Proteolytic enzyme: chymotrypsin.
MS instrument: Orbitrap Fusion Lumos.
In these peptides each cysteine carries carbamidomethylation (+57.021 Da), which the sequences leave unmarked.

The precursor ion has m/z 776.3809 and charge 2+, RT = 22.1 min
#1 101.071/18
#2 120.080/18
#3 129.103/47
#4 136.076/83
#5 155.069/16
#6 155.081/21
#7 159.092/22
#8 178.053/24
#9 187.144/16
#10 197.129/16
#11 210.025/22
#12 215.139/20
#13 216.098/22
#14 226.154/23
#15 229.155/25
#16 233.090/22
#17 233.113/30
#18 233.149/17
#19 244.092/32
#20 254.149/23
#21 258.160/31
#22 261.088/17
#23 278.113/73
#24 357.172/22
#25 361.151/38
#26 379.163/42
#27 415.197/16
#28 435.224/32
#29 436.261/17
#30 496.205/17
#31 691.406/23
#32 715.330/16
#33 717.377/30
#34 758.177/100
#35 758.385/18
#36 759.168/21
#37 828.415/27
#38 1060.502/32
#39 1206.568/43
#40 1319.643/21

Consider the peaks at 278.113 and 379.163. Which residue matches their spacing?
Gap 101.050: threonine (T), residue mass 101.048.

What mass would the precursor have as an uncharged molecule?
Multiplying (m/z − 1.00728) by 2 gives a neutral mass of 1550.747 Da.

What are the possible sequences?
YNTIDDLKDQIVD
Confidence in the match: 99%

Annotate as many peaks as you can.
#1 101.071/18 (imm Q)
#2 120.080/18 (?)
#3 129.103/47 (?)
#4 136.076/83 (imm Y)
#5 155.069/16 (?)
#6 155.081/21 (?)
#7 159.092/22 (?)
#8 178.053/24 (?)
#9 187.144/16 (?)
#10 197.129/16 (?)
#11 210.025/22 (?)
#12 215.139/20 (?)
#13 216.098/22 (?)
#14 226.154/23 (?)
#15 229.155/25 (?)
#16 233.090/22 (?)
#17 233.113/30 (y2)
#18 233.149/17 (?)
#19 244.092/32 (?)
#20 254.149/23 (?)
#21 258.160/31 (?)
#22 261.088/17 (b2-NH3)
#23 278.113/73 (b2)
#24 357.172/22 (?)
#25 361.151/38 (b3-H2O)
#26 379.163/42 (b3)
#27 415.197/16 (?)
#28 435.224/32 (?)
#29 436.261/17 (?)
#30 496.205/17 (?)
#31 691.406/23 (?)
#32 715.330/16 (?)
#33 717.377/30 (y6)
#34 758.177/100 (?)
#35 758.385/18 (?)
#36 759.168/21 (?)
#37 828.415/27 (?)
#38 1060.502/32 (y9)
#39 1206.568/43 (b10)
#40 1319.643/21 (b11)